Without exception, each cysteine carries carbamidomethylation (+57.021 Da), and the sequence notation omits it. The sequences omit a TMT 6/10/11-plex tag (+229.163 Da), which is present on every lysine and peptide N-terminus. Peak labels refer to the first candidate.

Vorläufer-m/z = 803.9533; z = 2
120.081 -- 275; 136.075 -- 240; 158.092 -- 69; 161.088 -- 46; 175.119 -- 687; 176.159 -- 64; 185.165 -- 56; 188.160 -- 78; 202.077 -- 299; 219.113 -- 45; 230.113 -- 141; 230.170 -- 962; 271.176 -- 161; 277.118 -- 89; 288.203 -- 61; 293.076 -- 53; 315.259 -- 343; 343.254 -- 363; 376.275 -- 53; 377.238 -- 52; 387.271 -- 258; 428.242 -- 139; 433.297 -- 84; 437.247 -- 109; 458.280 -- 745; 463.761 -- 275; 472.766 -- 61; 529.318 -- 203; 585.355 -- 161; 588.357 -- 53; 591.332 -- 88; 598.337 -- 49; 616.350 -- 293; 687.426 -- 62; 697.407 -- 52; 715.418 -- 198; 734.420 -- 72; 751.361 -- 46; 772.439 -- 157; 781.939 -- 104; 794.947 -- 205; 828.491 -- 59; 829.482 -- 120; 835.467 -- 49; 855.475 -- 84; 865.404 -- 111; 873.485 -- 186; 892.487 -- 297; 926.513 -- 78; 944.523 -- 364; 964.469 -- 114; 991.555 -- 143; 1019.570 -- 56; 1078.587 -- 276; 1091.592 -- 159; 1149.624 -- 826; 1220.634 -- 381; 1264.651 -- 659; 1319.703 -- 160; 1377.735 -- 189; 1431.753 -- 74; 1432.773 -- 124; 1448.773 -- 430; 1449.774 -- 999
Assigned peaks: 175.12 is y1 +R, 288.20 is y2 +I, 387.27 is y3 +V, 734.42 is y6 +AFE, 835.47 is y7 +T, 892.49 is y8 +G, 991.56 is y9 +V, 1078.59 is y10 +S, 1149.62 is y11 +A, 1264.65 is y12 +D, 343.25 is b1 +I, 458.28 is b2 +D, 529.32 is b3 +A, 616.35 is b4 +S, 715.42 is b5 +V, 772.44 is b6 +G, 873.49 is b7 +T, 944.52 is b8 +A, 1091.59 is b9 +F, 1220.63 is b10 +E, 1319.70 is b11 +V, 158.09 is y1-NH3, 271.18 is y2-NH3, 598.34 is b4-H2O, 697.41 is b5-H2O, 855.48 is b7-H2O, 926.51 is b8-H2O, 315.26 is a1, 588.36 is a4, 687.43 is a5, 794.95 is p-H2O++, 219.11 is internal AF, 230.11 is internal GTA, 277.12 is internal FE, 120.08 is imm. F, 230.17 is intact tag
Best match: IDASVGTAFEVIR
Match probability: 99%
Not ruled out: nothing close
Mods: only the fixed ones | Formula: C69[13C]4H120N17[15N]O22 | Monoisotopic mass: 1605.8929 Da | Bond coverage: 12 of 12 | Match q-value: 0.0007 | Precursor neutral mass: 1605.892 Da | Stretches of unproven order: none

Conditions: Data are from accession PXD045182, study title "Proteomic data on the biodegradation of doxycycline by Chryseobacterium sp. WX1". Taxon: Chryseobacterium sp. P567. The sample: strain: WX1; material: cells; time: 24 h; medium: doxycycline degradation medium. Digestion of the proteins employed trypsin. Fragmentation was carried out by HCD, with Orbitrap Exploris 480 as the instrument.